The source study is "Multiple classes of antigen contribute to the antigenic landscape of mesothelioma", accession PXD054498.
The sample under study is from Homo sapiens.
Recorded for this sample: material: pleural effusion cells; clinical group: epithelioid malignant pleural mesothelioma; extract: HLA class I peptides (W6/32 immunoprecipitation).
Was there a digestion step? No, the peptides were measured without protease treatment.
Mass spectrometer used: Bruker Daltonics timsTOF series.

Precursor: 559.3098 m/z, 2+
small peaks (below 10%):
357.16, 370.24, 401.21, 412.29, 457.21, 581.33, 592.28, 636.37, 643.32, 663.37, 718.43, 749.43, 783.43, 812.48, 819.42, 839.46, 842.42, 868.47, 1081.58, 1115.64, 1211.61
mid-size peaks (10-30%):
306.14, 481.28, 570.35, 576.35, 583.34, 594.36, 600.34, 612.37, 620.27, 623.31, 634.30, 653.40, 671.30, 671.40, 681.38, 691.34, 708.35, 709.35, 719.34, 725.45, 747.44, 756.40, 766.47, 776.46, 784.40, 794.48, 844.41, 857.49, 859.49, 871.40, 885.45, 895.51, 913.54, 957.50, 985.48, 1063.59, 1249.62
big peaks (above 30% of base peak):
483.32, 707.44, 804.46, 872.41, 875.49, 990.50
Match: ELAGKILSTW
Confidence in the match: 99%
Not ruled out: none
Modified residues: none; Chemical formula: C52H84N12O15; Calculated mass: 1116.6179 Da; Error: -11.5 ppm; Explained intensity: 32%; Bond coverage: 7 of 9; From protein: Glycerol-3-phosphate acyltransferase 3 (GPAT3, Q53EU6); Residues: 5-14; Organism: Homo sapiens; Neutral mass: 1116.605 Da
Assigned peaks: 306.14 -> y2 | 370.24 -> internal LAGK | 412.29 -> internal GKIL | 481.28 -> b5-H2O | 594.36 -> b6-H2O | 612.37 -> b6 | 707.44 -> b7-H2O | 725.45 -> b7 | 747.44 -> y6 | 794.48 -> b8-H2O | 804.46 -> y7 | 812.48 -> b8 | 857.49 -> y8-H2O | 875.49 -> y8 | 895.51 -> b9-H2O | 913.54 -> b9